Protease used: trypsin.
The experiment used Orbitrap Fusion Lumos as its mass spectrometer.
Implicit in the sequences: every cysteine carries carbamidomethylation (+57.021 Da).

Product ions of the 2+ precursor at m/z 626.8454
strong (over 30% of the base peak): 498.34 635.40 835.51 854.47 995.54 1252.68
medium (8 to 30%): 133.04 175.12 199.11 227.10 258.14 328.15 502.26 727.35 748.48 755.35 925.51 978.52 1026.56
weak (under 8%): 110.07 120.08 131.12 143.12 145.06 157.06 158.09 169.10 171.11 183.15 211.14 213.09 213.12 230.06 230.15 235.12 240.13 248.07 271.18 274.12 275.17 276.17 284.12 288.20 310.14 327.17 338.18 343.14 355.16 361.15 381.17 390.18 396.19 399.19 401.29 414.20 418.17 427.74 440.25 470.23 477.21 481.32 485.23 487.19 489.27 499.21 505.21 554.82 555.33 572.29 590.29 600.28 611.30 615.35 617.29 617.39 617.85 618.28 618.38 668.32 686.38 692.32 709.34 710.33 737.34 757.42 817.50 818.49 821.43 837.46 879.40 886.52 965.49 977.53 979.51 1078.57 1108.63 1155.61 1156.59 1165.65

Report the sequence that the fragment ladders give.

The precursor m/z of 626.8454 at charge 2+ translates to a neutral mass of 1251.676 Da.

In the y series, reading runs from the C-terminus and begins at water plus a proton (19.018):
y1 175.12: +156.10 = R
y2 288.20: +113.08 = L/I
y3 401.29: +113.09 = L/I
y4 498.34: +97.05 = P
y5 635.40: +137.06 = H
y6 748.48: +113.08 = L/I
y7 835.51: +87.03 = S
y8 995.54: +160.03 = C(+57.02)
y9 1108.63: +113.09 = L/I
y10 1165.65: +57.02 = G
Step from the final y ion to the whole peptide (MH+): 87.03 = S

b ladder, starting at 1.007 for a proton, read from the N-terminus:
b2 145.06: +144.05 = a gap, perhaps G + S
b3 258.14: +113.08 = L/I
b4 418.17: +160.03 = C(+57.02)
b5 505.21: +87.04 = S
b7 755.35: +250.14 = a gap, perhaps H + L/I
b9 965.49: +210.14 = a gap, perhaps L/I + P
b10 1078.57: +113.08 = L/I
From: last b ion; to: whole peptide (MH+ - H2O); difference: 156.10 = R

Calculated mass 1251.676 Da; matched peptide SGICSLHPLLR. Note that the steps do not separate L from I.

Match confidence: firm, 99%
Assigned peaks:
| m/z | ion |
|---|---|
| 995.54 | y(8) |
| 498.34 | y(4) |
| 635.40 | y(5) |
| 835.51 | y(7) |
| 1252.68 | precursor |
| 748.48 | y(6) |
| 175.12 | y(1) |
| 133.04 | imm C(cam) |
| 755.35 | b(7) |
| 258.14 | b(3) |
| 978.52 | y(8)-NH3 |
| 727.35 | a(7) |
| 481.32 | y(4)-NH3 |
| 1165.65 | y(10) |
| 110.07 | imm H |
| 554.82 | y(9)++ |
| 240.13 | b(3)-H2O |
| 505.21 | b(5) |
| 418.17 | b(4) |
| 288.20 | y(2) |
| 343.14 | internal-ICS-H2O |
| 145.06 | b(2) |
| 600.28 | b(6)-H2O |
| 361.15 | internal-ICS |
| 248.07 | internal-CS |
| 401.29 | y(3) |
| 1078.57 | b(10) |
| 489.27 | y(8)-H2O++ |
| 737.34 | b(7)-H2O |
| 143.12 | internal-GI-CO |
| 1108.63 | y(9) |
| 274.12 | internal-IC |
| 390.18 | a(4) |
| 230.15 | a(3) |
| 338.18 | internal-SLH |
| 211.14 | internal-PL |
| 477.21 | a(5) |
| 271.18 | y(2)-NH3 |
| 977.53 | y(8)-H2O |
| 818.49 | y(7)-NH3 |
| 817.50 | y(7)-H2O |
| 618.38 | y(5)-NH3 |
| 230.06 | internal-CS-H2O |
| 965.49 | b(9) |
| 235.12 | internal-HP |
| 158.09 | y(1)-NH3 |
| 183.15 | internal-PL-CO |
| 171.11 | internal-GI |